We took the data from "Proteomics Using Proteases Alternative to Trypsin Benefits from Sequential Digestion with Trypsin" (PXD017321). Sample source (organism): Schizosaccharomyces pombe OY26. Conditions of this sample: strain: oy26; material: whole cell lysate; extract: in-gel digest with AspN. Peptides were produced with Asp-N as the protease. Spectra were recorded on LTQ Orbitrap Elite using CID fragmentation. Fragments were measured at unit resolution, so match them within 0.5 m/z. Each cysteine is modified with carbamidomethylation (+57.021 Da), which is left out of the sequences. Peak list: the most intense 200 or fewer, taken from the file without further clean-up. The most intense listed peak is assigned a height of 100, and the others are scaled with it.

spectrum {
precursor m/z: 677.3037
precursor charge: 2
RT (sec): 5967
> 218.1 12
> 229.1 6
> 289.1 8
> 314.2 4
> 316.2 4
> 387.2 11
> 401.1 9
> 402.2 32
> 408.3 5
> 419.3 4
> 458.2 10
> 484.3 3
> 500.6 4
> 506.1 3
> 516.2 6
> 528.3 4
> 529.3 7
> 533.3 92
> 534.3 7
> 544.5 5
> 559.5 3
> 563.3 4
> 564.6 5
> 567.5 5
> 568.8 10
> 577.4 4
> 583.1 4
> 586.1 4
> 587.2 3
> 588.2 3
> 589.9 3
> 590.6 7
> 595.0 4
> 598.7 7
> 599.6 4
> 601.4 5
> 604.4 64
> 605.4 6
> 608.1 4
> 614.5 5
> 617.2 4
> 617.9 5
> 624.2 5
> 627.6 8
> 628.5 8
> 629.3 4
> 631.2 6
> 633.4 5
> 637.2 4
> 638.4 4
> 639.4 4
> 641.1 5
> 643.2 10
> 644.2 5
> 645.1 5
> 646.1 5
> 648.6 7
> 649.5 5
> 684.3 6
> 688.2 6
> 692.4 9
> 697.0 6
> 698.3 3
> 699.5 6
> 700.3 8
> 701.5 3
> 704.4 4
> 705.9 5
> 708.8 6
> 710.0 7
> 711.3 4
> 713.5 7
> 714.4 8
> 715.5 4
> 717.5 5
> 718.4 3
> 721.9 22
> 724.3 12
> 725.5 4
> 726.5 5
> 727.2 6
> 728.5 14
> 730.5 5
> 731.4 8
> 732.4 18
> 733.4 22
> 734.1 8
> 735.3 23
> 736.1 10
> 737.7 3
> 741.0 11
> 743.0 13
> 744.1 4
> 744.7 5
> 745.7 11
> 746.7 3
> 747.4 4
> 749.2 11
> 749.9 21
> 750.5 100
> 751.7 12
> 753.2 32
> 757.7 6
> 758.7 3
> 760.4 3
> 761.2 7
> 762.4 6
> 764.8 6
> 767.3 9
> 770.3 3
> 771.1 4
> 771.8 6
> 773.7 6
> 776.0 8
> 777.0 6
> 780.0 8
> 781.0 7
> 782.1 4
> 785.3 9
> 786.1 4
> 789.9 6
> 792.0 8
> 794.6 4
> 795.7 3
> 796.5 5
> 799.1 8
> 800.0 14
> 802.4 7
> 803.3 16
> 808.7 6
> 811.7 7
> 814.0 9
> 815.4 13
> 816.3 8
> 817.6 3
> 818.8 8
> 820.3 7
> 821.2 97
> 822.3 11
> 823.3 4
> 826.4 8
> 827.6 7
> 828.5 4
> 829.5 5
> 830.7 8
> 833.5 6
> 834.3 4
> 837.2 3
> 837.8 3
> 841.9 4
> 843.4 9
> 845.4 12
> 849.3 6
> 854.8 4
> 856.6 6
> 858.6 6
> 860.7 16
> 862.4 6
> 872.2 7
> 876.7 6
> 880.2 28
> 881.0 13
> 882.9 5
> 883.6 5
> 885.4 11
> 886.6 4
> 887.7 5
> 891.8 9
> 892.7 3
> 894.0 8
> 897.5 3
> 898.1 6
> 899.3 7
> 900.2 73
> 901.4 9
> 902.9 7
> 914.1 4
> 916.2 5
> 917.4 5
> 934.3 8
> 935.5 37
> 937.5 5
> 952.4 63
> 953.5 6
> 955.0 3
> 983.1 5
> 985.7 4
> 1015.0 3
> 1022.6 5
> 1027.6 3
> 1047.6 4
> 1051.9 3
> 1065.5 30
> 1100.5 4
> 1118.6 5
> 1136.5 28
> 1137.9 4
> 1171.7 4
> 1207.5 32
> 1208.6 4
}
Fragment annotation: 821.2: b8, 533.3: y5, 604.4: y6, 952.4: b9, 935.5: y9, 1207.5: b12, 402.2: y4, 1065.5: b10, 1136.5: b11, 732.4: b7-H2O, 803.3: b8-H2O, 218.1: y2, 822.3: b8 isotope, 401.1: b4-H2O, 934.3: b9-H2O, 534.3: y5 isotope, 605.4: y6 isotope, 953.5: b9 isotope, 1022.6: y10, 1208.6: b12 isotope
Rank 1: DESSPYAAMLAAQ
Confidence: near certain, 99%
Not ruled out: -
Modifications: none; Matched intensity: 30%; Bonds covered: 8 of 12; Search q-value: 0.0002; From protein: Small ribosomal subunit protein uS11A (rps1401, P0CT56); Protein positions: 55-67; Species: Schizosaccharomyces pombe; Observed mass: 1352.593 Da; Residues the ladder does not order: D1-S3, P5-A7